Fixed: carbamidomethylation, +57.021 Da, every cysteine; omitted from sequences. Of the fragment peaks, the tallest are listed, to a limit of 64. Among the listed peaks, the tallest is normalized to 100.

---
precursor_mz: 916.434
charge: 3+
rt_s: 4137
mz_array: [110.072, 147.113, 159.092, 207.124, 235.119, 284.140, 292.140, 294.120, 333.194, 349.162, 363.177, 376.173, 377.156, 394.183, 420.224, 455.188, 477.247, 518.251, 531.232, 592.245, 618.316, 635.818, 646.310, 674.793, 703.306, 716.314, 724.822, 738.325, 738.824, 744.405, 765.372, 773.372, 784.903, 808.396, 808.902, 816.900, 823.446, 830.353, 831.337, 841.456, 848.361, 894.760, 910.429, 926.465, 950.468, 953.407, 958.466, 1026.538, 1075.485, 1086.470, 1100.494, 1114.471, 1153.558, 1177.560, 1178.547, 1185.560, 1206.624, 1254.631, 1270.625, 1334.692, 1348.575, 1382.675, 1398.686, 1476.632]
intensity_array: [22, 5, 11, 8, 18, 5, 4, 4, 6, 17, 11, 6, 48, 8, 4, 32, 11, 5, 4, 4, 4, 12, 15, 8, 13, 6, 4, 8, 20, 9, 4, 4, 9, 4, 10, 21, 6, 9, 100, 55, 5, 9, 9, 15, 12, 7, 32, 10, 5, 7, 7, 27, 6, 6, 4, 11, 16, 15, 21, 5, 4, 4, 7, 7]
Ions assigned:
| m/z | ion |
|---|---|
| 831.337 | b9-NH3 |
| 841.456 | y8 |
| 377.156 | b3-NH3 |
| 455.188 | PGGGAD internal |
| 1114.471 | b11-NH3 |
| 110.072 | imm H |
| 738.824 | b15-NH3++ |
| 235.119 | HP internal |
| 349.162 | HPGG internal |
| 1254.631 | y13 |
| 646.310 | PWPHGA internal |
| 703.306 | b14-NH3++ |
| 950.468 | y19++ |
| 363.177 | QHP internal |
| 159.092 | imm W |
| 477.247 | y4 |
| 1026.538 | y11 |
| 808.902 | y17++ |
| 830.353 | b9-H2O |
| 744.405 | y7 |
| 910.429 | prec-H2O+++ |
| 674.793 | b13-NH3++ |
| 394.183 | b3 |
| 207.124 | HP-CO internal |
| 738.325 | b15-H2O++ |
| 1476.632 | b15-NH3 |
| 333.194 | y2 |
| 823.446 | y8-H2O |
| 716.314 | b8-NH3 |
| 1177.560 | y25++ |
| 376.173 | b3-H2O |
| 518.251 | PWPH internal |
| 284.140 | PW internal |
| 848.361 | b9 |
| 147.113 | y1 |
| 420.224 | y3 |
| 292.140 | HPG internal |
| 1348.575 | b13-NH3 |
| 531.232 | b5-NH3 |
| 1382.675 | y15 |
ID: QQHPGGGADPWPHGAPMGGAPPGLGSWK
Conf.: fairly high, 90%
Modified residues: none | Elemental formula: C123H175N37O34S | Theoretical neutral mass: 2746.2823 Da | Bond coverage: 12 of 27 | From protein: Uronyl 2-sulfotransferase (UST, Q9Y2C2) | Residues whose order the peaks leave open: Q1-H3, P4-D9, P10-W11, P12-H13, G14-A15, P16-M17, G18-A20, P22-L24

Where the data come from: The sample was sourced from Homo sapiens. Enzymatic digestion was performed using trypsin. The spectra were recorded with HCD fragmentation.